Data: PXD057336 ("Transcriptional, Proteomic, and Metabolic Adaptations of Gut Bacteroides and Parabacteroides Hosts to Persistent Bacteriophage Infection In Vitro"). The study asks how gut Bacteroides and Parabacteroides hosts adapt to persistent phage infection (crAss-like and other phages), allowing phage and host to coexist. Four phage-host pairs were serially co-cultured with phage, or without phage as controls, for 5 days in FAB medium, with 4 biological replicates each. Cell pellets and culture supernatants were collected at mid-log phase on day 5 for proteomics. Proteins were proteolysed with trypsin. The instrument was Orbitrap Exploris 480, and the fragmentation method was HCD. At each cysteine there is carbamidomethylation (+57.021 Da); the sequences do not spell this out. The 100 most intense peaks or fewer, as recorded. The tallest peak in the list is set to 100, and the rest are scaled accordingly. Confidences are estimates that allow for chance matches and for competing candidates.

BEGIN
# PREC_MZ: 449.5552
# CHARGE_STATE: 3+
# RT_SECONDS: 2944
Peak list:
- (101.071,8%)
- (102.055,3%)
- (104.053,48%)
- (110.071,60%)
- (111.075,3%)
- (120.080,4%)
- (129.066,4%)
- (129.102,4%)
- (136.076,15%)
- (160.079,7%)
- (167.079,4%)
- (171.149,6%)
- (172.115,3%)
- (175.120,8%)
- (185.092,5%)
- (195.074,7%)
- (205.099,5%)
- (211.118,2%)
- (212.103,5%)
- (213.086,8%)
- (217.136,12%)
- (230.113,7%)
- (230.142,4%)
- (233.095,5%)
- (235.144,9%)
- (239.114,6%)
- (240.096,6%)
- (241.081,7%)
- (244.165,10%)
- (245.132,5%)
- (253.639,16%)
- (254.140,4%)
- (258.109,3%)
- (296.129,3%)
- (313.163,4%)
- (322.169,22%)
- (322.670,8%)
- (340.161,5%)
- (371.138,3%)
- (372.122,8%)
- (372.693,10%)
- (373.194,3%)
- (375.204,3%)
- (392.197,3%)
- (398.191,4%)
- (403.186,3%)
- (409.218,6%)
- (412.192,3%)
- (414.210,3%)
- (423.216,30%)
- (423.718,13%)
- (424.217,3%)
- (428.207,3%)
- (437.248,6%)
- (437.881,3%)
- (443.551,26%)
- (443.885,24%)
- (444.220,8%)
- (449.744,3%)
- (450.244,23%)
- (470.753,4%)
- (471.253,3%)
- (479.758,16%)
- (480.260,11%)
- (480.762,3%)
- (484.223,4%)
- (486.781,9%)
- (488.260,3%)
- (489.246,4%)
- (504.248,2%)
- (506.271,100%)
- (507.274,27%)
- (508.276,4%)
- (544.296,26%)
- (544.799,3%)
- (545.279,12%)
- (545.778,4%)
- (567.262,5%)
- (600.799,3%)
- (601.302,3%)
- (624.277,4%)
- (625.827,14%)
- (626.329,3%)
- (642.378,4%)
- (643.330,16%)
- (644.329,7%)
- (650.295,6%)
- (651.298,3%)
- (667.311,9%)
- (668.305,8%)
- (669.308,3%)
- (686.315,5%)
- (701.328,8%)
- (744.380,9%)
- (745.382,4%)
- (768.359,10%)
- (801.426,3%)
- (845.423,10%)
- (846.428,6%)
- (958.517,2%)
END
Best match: QEMLTTHPSFR
Confidence: secure
Competing matches: none
Mods: none
Theoretical neutral mass: 1345.6449 Da
Precursor mass error: -0.8 ppm
Share of listed intensity explained: 71%
Bonds covered: 8 of 10
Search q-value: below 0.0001
Measured neutral mass: 1345.644 Da
Peaks accounted for: 175.120 -> y1 | 409.218 -> y3 | 506.271 -> y4 | 253.639 -> y4(2+) | 643.330 -> y5 | 322.169 -> y5(2+) | 744.380 -> y6 | 372.693 -> y6(2+) | 845.423 -> y7 | 423.216 -> y7(2+) | 958.517 -> y8 | 479.758 -> y8(2+) | 545.279 -> y9(2+) | 258.109 -> b2 | 392.197 -> y3-NH3 | 488.260 -> y4-H2O | 489.246 -> y4-NH3 | 313.163 -> y5-H2O(2+) | 414.210 -> y7-H2O(2+) | 470.753 -> y8-H2O(2+) | 600.799 -> y10-H2O(2+) | 240.096 -> b2-H2O | 241.081 -> b2-NH3 | 371.138 -> b3-H2O | 372.122 -> b3-NH3 | 484.223 -> b4-H2O | 686.315 -> b6-H2O | 412.192 -> b7-H2O(2+) | 101.071 -> a1 | 230.113 -> a2 | 443.551 -> precursor-H2O(3+) | 185.092 -> int PS | 211.118 -> int TH-CO | 217.136 -> int ML-CO | 239.114 -> int TH | 245.132 -> int ML | 340.161 -> int TTH | 102.055 -> immonium E | 104.053 -> immonium M | 110.071 -> immonium H | 120.080 -> immonium F | 111.075 -> immonium H M+1 | 254.140 -> y4(2+) M+1 | 322.670 -> y5(2+) M+1 | 373.194 -> y6(2+) M+1 | 423.718 -> y7(2+) M+1 | 424.217 -> y7(2+) M+2 | 443.885 -> precursor-H2O(3+) M+1 | 444.220 -> precursor-H2O(3+) M+2 | 471.253 -> y8-H2O(2+) M+1 | 480.260 -> y8(2+) M+1 | 480.762 -> y8(2+) M+2 | 507.274 -> y4 M+1 | 508.276 -> y4 M+2 | 545.778 -> y9(2+) M+1 | 601.302 -> y10-H2O(2+) M+1 | 644.329 -> y5 M+1 | 745.382 -> y6 M+1 | 846.428 -> y7 M+1
Another precursor seems to contribute: MTYEMPK [z=2] - 233.095 -> b2 | 244.165 -> y2 | 375.204 -> y3 | 504.248 -> y4 | 667.311 -> y5 | 768.359 -> y6